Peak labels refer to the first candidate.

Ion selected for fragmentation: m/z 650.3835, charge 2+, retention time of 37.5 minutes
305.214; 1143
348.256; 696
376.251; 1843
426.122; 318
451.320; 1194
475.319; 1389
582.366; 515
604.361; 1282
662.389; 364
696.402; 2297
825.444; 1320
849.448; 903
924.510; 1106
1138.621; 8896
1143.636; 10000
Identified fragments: 305.214 is cleaved tag, 348.256 is a1, 376.251 is b1, 451.320 is y1, 475.319 is b2, 582.366 is y2, 604.361 is b3, 696.402 is y4, 825.444 is y5, 849.448 is b6, 924.510 is y6
Rank 1: (+304.21)-AVEGGMK(+304.21)
Chance of being right: 0.99
Calculated monoisotopic mass: 1298.7514 Da
Share of listed intensity explained: 41%
Cleavages seen: 5 of 6
Protein match: CD63 antigen (CD63, P08962)
Organism: Homo sapiens
Stretches of unproven order: none

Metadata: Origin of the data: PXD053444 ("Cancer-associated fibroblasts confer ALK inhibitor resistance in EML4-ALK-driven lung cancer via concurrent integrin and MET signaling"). Source organism: Homo sapiens. The sample: run type: fraction series; extract: whole proteome (no phospho-enrichment); tmt channels: vehicle (DMSO) or ALK inhibitor (AL1), monoculture or coculture with fibroblasts, 4 replicates each; fraction: 14. The proteins underwent trypsin digestion. Data acquired on Q Exactive.